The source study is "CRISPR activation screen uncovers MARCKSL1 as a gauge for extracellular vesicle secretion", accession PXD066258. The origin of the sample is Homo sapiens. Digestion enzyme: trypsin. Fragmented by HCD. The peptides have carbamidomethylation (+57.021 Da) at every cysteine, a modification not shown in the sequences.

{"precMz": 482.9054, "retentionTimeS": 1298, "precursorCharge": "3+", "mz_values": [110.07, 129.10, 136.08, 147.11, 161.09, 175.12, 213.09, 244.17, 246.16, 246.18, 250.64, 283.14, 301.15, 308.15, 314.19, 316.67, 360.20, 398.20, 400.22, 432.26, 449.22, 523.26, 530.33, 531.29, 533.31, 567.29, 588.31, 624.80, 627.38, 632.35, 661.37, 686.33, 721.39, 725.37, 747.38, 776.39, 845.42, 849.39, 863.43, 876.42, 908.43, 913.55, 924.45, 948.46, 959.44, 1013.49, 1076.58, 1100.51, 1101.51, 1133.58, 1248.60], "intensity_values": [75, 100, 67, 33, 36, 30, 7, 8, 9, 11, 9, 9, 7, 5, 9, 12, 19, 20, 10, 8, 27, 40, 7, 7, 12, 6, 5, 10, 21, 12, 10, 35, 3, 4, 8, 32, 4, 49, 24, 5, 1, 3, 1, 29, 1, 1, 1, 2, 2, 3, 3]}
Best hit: TPDGKVYYYNAR [99%]
Formula: C66H95N17O20; Error: +0.3 ppm; Backbone bonds with an ion: 10 of 11; From protein: Transcription elongation regulator 1 (TCERG1, O14776); Residues: 142-153; Measured neutral mass: 1445.694 Da; Stretches of unproven order: G4-K5
What each peak is:
- imm. Y, 136.08
- y6, 849.39
- y4, 523.26
- y5, 686.33
- y1, 175.12
- y7, 948.46
- y11+++, 449.22
- int. PDGK, 398.20
- y3, 360.20
- int. DGKV, 400.22
- y10++, 624.80
- y2, 246.16
- int. DGK, 301.15
- y9++, 567.29
- y10, 1248.60
- y9, 1133.58
- b8, 924.45